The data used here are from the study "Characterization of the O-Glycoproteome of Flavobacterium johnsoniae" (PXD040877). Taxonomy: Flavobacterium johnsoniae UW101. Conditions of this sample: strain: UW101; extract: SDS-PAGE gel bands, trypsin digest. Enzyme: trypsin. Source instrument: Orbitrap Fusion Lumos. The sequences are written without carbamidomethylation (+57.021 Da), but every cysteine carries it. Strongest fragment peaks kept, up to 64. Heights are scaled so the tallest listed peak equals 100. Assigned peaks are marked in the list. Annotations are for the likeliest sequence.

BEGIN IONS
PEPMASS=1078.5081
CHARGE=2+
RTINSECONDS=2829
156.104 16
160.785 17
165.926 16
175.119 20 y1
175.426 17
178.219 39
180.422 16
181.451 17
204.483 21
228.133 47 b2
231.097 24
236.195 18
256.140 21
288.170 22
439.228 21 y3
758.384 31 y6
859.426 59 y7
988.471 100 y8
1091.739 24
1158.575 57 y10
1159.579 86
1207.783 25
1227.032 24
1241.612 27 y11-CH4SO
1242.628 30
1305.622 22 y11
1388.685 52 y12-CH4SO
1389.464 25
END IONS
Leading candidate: INFGNGTFM[Oxidation]GIETTAFYTR
Posterior probability: 90%
Other contenders: none
Theoretical neutral mass: 2155.0044 Da
Explained intensity: 49%
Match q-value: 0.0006
Organism: Flavobacterium johnsoniae
Observed mass: 2155.002 Da
Residues the ladder does not order: I1-N2, F3-F8, G10-I11, T14-F16, Y17-T18